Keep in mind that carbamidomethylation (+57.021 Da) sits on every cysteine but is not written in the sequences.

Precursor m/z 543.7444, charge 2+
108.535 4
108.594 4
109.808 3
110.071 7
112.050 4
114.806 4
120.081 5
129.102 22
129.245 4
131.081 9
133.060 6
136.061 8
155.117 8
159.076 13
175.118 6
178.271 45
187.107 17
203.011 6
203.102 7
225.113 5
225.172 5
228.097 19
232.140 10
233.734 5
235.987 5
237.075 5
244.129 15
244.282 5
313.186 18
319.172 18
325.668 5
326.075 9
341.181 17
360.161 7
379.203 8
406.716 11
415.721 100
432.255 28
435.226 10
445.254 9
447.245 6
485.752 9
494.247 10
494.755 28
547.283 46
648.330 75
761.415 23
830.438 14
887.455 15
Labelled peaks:
- 175.12: y1
- 232.14: y2
- 319.17: y3
- 432.26: y4
- 547.28: y5
- 648.33: y6
- 761.42: y7
- 159.08: b2
- 326.08: b3
- 830.44: y8-H3PO4
- 415.72: y8-H3PO4++
- 887.46: y9-H3PO4
- 228.10: b3-H3PO4
- 341.18: b4-H3PO4
- 131.08: a2
- 494.76: p-H3PO4++
Match: TGS[Phospho]LTDLSGR
P(correct): 0.99
Mods: phosphorylation on S3
Calculated monoisotopic mass: 1085.4754 Da
Precursor mass error: -1.1 ppm
Observed mass: 1085.474 Da
Residues the ladder does not order: T1-G2

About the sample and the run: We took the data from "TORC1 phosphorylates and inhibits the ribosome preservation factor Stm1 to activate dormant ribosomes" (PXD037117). Species in the dataset: Saccharomyces cerevisiae and Homo sapiens. Sample details: extract: phosphopeptides (Fe(III)-IMAC enrichment). Note that the instrument was Orbitrap Fusion Lumos.